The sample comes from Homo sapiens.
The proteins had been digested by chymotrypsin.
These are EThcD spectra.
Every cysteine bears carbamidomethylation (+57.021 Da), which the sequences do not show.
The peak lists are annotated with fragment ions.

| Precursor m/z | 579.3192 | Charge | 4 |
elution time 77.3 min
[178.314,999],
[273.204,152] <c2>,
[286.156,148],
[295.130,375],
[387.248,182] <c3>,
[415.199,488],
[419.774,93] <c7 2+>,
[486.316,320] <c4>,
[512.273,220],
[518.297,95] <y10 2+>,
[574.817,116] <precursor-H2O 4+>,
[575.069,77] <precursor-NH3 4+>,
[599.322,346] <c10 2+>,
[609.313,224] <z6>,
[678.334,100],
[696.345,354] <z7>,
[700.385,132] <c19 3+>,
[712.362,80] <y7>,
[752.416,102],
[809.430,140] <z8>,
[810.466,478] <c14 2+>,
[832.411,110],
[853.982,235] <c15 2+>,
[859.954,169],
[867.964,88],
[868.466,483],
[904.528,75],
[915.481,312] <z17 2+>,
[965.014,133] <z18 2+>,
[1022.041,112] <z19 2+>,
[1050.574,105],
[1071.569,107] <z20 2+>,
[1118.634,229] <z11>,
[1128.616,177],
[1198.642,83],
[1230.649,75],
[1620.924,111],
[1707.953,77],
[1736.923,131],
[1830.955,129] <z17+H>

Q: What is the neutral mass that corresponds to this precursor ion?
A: By the relation M = (m/z − 1.00728) × 4, M is 2313.248 Da.

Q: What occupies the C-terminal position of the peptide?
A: That is leucine or isoleucine (L/I).

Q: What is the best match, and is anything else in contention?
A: {"RVNVRPVDDEVPILSHPTGTL": "99%"}

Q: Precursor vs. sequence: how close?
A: The mass error is +1.6 ppm, as the calculated m/z is 579.3183.

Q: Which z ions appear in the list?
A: z6, z7, z8, z11, z17, z18, z19 and z20.